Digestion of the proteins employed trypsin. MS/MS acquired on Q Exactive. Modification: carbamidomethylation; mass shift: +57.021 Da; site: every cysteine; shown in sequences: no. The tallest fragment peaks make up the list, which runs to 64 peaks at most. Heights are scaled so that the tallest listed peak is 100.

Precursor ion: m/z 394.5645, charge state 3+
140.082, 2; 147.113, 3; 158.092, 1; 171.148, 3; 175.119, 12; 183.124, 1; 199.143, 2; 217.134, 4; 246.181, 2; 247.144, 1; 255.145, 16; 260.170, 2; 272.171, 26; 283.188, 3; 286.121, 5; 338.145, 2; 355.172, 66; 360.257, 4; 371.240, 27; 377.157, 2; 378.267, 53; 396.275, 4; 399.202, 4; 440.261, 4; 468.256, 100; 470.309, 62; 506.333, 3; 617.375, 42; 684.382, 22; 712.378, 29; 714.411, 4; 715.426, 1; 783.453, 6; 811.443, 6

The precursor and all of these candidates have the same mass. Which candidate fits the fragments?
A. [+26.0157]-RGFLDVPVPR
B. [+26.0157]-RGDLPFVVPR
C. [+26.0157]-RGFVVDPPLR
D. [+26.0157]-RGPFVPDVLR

Answer: B ([+26.0157]-RGDLPFVVPR). Ion types: b and y; matched: 5 for A, 10 for B, 2 for C and 2 for D.

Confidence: 90%
Fragment matches: y1 = 175.12; y2 = 272.17; y3 = 371.24; y4 = 470.31; y5 = 617.38; b1 = 183.12; b3 = 355.17; b4 = 468.26; b6 = 712.38; b7 = 811.44; y1-NH3 = 158.09; y2-NH3 = 255.15; b3-NH3 = 338.15; a4 = 440.26; a6 = 684.38; a7 = 783.45; int VV-CO = 171.15; int VV = 199.14; int FV = 247.14